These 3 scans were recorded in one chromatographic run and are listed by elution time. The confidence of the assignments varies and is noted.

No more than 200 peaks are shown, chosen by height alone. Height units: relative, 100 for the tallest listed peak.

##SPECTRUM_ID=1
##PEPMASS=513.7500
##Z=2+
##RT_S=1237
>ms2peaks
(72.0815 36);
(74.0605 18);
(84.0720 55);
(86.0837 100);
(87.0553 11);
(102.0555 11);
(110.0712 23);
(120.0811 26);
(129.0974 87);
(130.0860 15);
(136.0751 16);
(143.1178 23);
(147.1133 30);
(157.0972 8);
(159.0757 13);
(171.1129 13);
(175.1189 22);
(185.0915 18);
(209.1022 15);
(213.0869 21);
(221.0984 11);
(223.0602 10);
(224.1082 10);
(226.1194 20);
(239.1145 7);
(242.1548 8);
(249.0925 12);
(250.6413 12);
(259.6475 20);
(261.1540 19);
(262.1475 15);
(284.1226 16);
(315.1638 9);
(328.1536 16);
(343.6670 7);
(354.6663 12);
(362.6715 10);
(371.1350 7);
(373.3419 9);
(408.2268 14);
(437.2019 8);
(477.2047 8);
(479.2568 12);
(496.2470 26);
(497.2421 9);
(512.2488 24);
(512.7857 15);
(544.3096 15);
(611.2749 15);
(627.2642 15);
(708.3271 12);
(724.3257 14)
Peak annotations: 147.1133 is y1+, 120.0811 is imm(F), 261.1540 is y2+, 74.0605 is imm(T), 185.0915 is b2-CH4SO+, 130.0860 is y1-NH3+, 408.2268 is y3+, 249.0925 is b2+, 479.2568 is y4+, 87.0553 is imm(N), 221.0984 is a2+, 102.0555 is imm(E)
Shortlist:
- M(ox)TEGLAFNK - 0.90

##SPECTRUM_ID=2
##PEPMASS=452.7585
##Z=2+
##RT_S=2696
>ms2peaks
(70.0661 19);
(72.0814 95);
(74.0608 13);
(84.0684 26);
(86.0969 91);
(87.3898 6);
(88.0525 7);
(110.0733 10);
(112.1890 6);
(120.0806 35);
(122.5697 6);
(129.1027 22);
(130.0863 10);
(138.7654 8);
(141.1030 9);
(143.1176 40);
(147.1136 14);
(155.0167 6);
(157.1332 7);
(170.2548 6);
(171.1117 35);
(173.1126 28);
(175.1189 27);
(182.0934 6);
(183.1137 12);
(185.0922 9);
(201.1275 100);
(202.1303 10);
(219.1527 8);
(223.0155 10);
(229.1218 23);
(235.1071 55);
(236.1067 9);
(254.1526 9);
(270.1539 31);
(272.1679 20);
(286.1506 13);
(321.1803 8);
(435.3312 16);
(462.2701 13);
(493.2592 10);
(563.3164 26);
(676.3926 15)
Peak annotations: 201.1275 is a2+, 72.0814 is imm(V), 86.0969 is imm(L/I), 175.1189 is y1+, 563.3164 is y5+, 229.1218 is b2+, 676.3926 is y6+, 462.2701 is y4+, 74.0608 is imm(T), 202.1303 is a2+ 13C
Shortlist:
- DIITTVSR - 0.98

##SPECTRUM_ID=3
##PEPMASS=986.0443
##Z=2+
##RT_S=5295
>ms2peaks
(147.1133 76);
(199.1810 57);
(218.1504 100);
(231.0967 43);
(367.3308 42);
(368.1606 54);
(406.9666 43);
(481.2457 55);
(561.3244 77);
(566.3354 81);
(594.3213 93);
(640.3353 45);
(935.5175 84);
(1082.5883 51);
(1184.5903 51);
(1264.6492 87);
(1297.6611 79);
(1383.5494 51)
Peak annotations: 218.1504 is y2+, 594.3213 is b5+, 935.5175 is b8+, 1297.6611 is b11+, 561.3244 is y5+, 147.1133 is y1+, 199.1810 is a2+, 1082.5883 is b9+, 640.3353 is b11-H2O++, 231.0967 is int(TE)
Shortlist:
- ILTEHLDLFTNLTEIAK - 0.45
- ILTEHLDLFTNLTELAK - 0.45
Mass alone cannot separate the I and L versions.

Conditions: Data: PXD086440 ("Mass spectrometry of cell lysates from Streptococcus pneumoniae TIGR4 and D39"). Species listed for the study: Streptococcus pneumoniae TIGR4 and Streptococcus pneumoniae D39. Filtered lysates separated on Superdex 75 SEC; fractions 4-5 concentrated (10 kDa cutoff), run on 12% SDS-PAGE, Coomassie-stained bands excised and trypsin-digested; LC-MS/MS on Q Exactive HF. Sample details: strain: TIGR4; genotype: wild type; material: cell lysate; extract: size-exclusion fractions 4-5, >10 kDa, SDS-PAGE band. Peptides were generated by digestion with trypsin. Acquired on Q Exactive HF.